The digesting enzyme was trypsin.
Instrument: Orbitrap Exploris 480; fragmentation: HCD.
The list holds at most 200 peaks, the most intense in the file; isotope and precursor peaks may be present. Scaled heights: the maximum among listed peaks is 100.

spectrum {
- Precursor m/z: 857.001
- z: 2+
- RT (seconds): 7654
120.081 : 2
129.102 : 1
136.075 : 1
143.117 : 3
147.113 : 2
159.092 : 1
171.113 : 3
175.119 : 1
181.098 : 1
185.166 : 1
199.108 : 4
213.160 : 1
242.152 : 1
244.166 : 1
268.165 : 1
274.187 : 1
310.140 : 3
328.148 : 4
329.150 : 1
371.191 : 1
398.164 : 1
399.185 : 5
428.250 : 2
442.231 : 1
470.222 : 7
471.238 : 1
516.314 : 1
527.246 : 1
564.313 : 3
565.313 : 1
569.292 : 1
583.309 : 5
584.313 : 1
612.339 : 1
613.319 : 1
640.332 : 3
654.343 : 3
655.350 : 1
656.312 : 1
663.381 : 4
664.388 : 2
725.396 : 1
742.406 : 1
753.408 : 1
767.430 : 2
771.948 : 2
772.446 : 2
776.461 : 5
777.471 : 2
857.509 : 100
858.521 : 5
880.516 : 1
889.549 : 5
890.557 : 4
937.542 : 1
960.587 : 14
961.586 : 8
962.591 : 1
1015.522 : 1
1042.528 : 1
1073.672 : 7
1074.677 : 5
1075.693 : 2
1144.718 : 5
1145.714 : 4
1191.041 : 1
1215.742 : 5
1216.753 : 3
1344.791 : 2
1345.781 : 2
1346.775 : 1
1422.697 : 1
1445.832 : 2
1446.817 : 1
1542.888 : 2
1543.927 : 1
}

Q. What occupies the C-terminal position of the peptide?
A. K, lysine.

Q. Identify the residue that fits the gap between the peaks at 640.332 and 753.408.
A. A gap of 113.076 fits leucine or isoleucine (L/I), residue mass 113.084.

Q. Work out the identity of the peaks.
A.
m/z 147.113: y1
m/z 564.313: y5
m/z 663.381: y6
m/z 776.461: y7
m/z 889.549: y8
m/z 960.587: y9
m/z 1073.672: y10
m/z 1144.718: y11
m/z 1215.742: y12
m/z 1344.791: y13
m/z 1445.832: y14
m/z 1542.888: y15
m/z 771.948: y15++
m/z 171.113: b2
m/z 268.165: b3
m/z 569.292: b6
m/z 640.332: b7
m/z 753.408: b8
m/z 937.542: b10
m/z 129.102: y1-H2O
m/z 143.117: a2
m/z 181.098: internal-PT-H2O
m/z 185.166: internal-IV-CO
m/z 199.108: internal-PT
m/z 213.160: internal-IV
m/z 310.140: internal-PTE-H2O
m/z 328.148: internal-PTE
m/z 399.185: internal-PTEA
m/z 470.222: internal-PTEAA
m/z 583.309: internal-PTEAAI
m/z 120.081: Imm-F
m/z 329.150: internal-PTE isotope
m/z 565.313: y5 isotope
m/z 584.313: internal-PTEAAI isotope
m/z 664.388: y6 isotope
m/z 772.446: y15++ isotope
m/z 777.471: y7 isotope
m/z 890.557: y8 isotope
m/z 961.586: y9 isotope
m/z 962.591: y9 2nd isotope
m/z 1074.677: y10 isotope
m/z 1145.714: y11 isotope
m/z 1216.753: y12 isotope

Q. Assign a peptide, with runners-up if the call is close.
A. GIPTEAAIALIVNGFVK
Confidence in the match: 99%
Competing matches: none

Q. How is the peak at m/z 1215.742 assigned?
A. Ion: y12. m/z: 1215.742. Corresponds to the last 12 residues (AAIALIVNGFVK), charge 1+.

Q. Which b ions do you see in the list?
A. b2, b3, b6, b7, b8 and b10.